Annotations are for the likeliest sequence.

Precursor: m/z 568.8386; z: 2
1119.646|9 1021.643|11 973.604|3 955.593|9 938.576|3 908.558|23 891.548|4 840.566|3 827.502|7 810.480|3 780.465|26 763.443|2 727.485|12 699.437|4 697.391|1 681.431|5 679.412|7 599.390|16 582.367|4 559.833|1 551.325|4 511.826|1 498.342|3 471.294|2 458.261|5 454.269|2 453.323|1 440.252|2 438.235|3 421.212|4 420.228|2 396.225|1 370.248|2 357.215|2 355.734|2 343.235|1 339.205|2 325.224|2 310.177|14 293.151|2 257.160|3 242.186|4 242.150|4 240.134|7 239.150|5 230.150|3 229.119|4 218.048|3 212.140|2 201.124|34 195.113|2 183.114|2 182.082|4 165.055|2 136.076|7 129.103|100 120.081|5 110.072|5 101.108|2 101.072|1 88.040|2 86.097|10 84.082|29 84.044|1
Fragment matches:
y1 182.08
y2 310.18
y3 438.24
y4 551.33
y5 679.41
y6 780.47
y7 908.56
y8 1021.64
b2 229.12
b3 357.22
b4 458.26
b6 699.44
b7 827.50
b8 955.59
y2-NH3 293.15
y3-H2O 420.23
y3-NH3 421.21
y6-NH3 763.44
b3-H2O 339.21
b4-H2O 440.25
b6-H2O 681.43
b7-NH3 810.48
b8-NH3 938.58
a1 88.04
a2 201.12
precursor-H2O(2+) 559.83
int KT-H2O 212.14
int KT 230.15
int IQ 242.15
int LK 242.19
int QK 257.16
int LKT-H2O 325.22
int LKT 343.24
int KIQ 370.25
int TKIQ 471.29
int KIQK 498.34
immonium Q-NH3 84.04
immonium K-NH3 84.08
immonium L/I 86.10
immonium Q 101.07
immonium K 101.11
immonium Y 136.08
Proposed sequence: DLKTKIQKY - 99%
Mods: none
Monoisotopic mass: 1135.6601 Da
Precursor error: +2.2 ppm
Explained intensity: 58%
Protein: CASP8 and FADD-like apoptosis regulator (CFLAR, O15519)
Protein positions: 163-171
Taxon: Homo sapiens
Measured neutral mass: 1135.663 Da
Order not shown by the fragments: none

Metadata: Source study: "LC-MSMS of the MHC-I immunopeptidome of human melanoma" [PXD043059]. The material is from Homo sapiens. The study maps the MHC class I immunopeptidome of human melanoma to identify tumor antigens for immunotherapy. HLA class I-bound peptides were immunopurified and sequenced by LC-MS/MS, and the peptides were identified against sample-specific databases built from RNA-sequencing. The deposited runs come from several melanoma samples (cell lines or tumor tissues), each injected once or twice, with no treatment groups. Sample details: extract: MHC class I immunoprecipitated peptides. The peptides were analyzed without enzymatic digestion. Instrument = orbitrap.